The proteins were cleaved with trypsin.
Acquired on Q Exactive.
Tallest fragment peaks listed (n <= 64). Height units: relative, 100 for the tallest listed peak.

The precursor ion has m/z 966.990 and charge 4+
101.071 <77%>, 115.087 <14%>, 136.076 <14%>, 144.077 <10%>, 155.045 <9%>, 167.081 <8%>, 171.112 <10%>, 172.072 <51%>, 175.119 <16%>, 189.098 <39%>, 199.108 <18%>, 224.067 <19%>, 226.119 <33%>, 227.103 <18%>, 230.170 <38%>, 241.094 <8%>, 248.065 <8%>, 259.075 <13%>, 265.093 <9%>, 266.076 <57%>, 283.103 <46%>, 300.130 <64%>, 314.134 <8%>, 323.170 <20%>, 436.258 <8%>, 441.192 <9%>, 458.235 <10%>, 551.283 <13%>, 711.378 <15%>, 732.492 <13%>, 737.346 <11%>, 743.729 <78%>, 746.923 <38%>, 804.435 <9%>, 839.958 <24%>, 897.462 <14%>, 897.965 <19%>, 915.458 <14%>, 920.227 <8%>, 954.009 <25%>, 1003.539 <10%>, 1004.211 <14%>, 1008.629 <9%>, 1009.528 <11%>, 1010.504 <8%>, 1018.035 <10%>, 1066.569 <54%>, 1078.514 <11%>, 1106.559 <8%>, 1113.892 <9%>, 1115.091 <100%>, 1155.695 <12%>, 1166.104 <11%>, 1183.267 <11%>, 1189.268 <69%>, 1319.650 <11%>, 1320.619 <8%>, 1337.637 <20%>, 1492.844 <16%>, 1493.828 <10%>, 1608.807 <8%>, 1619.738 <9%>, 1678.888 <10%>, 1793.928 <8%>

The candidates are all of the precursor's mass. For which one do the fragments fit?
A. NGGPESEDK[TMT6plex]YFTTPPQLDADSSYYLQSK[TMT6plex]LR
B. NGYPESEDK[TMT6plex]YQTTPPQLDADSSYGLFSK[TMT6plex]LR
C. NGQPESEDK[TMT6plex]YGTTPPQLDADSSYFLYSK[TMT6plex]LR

Choice C, NGQPESEDK[TMT6plex]YGTTPPQLDADSSYFLYSK[TMT6plex]LR.

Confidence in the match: 99%
Peak identities:
101.071	Q immonium
136.076	Y immonium
144.077	a2
155.045	b2-NH3
171.112	int TP-CO
172.072	b2
175.119	y1
199.108	int TP
226.119	int QP
227.103	int PE
230.170	whole tag
283.103	b3-NH3
300.130	b3
314.134	int PES
323.170	int PPQ
436.258	int PPQL
551.283	int PPQLD
711.378	y16^3
732.492	y4
743.729	y17^3
746.923	y10^2
804.435	y11^2
839.958	y12^2
897.462	y13^2
897.965	y13^2 iso1
915.458	int PESEDK[TMT6plex]
954.009	y14^2
1003.539	y22^3
1008.629	y6
1009.528	y15-NH3^2
1018.035	y15^2
1066.569	y16^2
1106.559	y17-NH3^2
1113.892	y25^3
1115.091	y17^2
1155.695	y7
1189.268	y27^3
1492.844	y10
1619.738	b13-NH3
1678.888	y12
1793.928	y13